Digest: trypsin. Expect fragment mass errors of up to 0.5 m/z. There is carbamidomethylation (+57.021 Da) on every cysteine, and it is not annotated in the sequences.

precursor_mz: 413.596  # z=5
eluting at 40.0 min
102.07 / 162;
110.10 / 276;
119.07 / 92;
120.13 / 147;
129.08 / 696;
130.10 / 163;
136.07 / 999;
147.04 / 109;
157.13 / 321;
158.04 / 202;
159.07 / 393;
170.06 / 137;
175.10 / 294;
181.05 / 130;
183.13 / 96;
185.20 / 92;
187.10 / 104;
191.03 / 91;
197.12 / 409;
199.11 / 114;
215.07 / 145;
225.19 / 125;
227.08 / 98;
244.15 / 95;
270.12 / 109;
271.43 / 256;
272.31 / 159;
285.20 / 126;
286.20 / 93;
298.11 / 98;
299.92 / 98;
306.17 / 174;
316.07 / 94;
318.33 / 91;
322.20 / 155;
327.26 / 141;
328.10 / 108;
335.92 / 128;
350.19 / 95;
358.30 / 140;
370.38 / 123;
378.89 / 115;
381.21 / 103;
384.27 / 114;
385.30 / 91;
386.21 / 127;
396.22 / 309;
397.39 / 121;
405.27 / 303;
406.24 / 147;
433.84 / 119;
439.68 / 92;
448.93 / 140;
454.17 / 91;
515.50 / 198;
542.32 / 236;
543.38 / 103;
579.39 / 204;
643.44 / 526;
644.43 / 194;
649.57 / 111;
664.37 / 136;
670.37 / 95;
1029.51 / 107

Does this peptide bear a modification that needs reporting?
No, none.

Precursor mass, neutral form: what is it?
Evaluating 5 × (m/z − 1.00728) gives 2062.944 Da.

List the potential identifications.
ELEDAYWKDEDKHVMR - 99%

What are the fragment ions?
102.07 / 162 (a1);
110.10 / 276 (imm(H));
119.07 / 92 (none);
120.13 / 147 (none);
129.08 / 696 (none);
130.10 / 163 (none);
136.07 / 999 (imm(Y));
147.04 / 109 (none);
157.13 / 321 (y1-H2O);
158.04 / 202 (none);
159.07 / 393 (imm(W));
170.06 / 137 (none);
175.10 / 294 (y1);
181.05 / 130 (none);
183.13 / 96 (none);
185.20 / 92 (none);
187.10 / 104 (none);
191.03 / 91 (none);
197.12 / 409 (none);
199.11 / 114 (none);
215.07 / 145 (a2);
225.19 / 125 (b2-H2O);
227.08 / 98 (none);
244.15 / 95 (none);
270.12 / 109 (none);
271.43 / 256 (none);
272.31 / 159 (none);
285.20 / 126 (none);
286.20 / 93 (none);
298.11 / 98 (none);
299.92 / 98 (none);
306.17 / 174 (y2);
316.07 / 94 (none);
318.33 / 91 (none);
322.20 / 155 (none);
327.26 / 141 (none);
328.10 / 108 (none);
335.92 / 128 (y5^2+);
350.19 / 95 (none);
358.30 / 140 (none);
370.38 / 123 (none);
378.89 / 115 (none);
381.21 / 103 (none);
384.27 / 114 (none);
385.30 / 91 (none);
386.21 / 127 (none);
396.22 / 309 (none);
397.39 / 121 (none);
405.27 / 303 (y3);
406.24 / 147 (none);
433.84 / 119 (none);
439.68 / 92 (none);
448.93 / 140 (none);
454.17 / 91 (none);
515.50 / 198 (y8^2+);
542.32 / 236 (y4);
543.38 / 103 (y4 isotope);
579.39 / 204 (y9^2+);
643.44 / 526 (none);
644.43 / 194 (none);
649.57 / 111 (none);
664.37 / 136 (none);
670.37 / 95 (y5);
1029.51 / 107 (y8)

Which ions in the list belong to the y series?
y1, y2, y3, y4, y5, y8 and y9.

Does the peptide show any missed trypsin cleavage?
2, located after K8 and K12.

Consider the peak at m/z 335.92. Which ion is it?
The peak at m/z 335.92 is y5^2+: the last 5 residues (KHVMR), charge 2+.